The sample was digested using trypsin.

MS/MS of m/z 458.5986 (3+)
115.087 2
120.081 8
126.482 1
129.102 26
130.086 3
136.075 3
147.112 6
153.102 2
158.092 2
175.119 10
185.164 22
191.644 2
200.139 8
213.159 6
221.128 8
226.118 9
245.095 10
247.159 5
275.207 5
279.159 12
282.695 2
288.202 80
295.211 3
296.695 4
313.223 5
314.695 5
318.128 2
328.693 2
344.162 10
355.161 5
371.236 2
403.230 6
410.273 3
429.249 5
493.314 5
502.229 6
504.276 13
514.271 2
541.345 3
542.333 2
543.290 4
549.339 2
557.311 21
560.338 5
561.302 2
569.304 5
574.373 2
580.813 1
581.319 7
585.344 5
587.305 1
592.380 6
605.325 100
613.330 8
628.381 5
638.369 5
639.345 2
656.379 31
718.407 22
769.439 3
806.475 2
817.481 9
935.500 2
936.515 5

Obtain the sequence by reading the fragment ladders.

Precursor m/z 458.5986, charge 3+, neutral mass 1372.774 Da.

The y series goes from the C-terminus, and its starting value is water plus a proton (19.018):
y1 175.119: +156.101 = R
y2 288.202: +113.083 = L/I
y3 403.230: +115.028 = D
y4 504.276: +101.046 = T
y5 605.325: +101.049 = T
y6 718.407: +113.082 = L/I
y7 817.481: +99.074 = V
What is left from the last y ion to MH+: 556.30 = a gap (residues unknown)

Take a proton (1.007) as the start and read the b series from the N-terminus:
b2 200.139: +199.132 = possibly A + K
b3 313.223: +113.084 = L/I
b4 410.273: +97.050 = P
b5 557.311: +147.038 = M(+15.99)
b6 656.379: +99.068 = V

Partial sequence: <gap 199.132>LPM[Oxidation]VLTTDLR. L is written for L/I.

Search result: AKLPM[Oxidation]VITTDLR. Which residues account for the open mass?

Gap 199.132 -> AK (199.132)
Total: 1372.775 Da calculated, 1372.774 Da from the precursor.

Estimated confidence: confident
Peak assignments:
- 158.092: y1-NH3
- 175.119: y1
- 185.164: int(VI-CO)
- 200.139: b2
- 213.159: int(VI)
- 245.095: int(PM[Oxidation])
- 279.159: b5²⁺
- 288.202: y2
- 295.211: b3-H2O
- 313.223: b3
- 318.128: int(TTD)
- 328.693: b6²⁺
- 344.162: int(PM[Oxidation]V)
- 403.230: y3
- 410.273: b4
- 493.314: b5-CH4SO
- 504.276: y4
- 557.311: b5
- 592.380: b6-CH4SO
- 605.325: y5
- 628.381: a6
- 638.369: b6-H2O
- 656.379: b6
- 718.407: y6
- 817.481: y7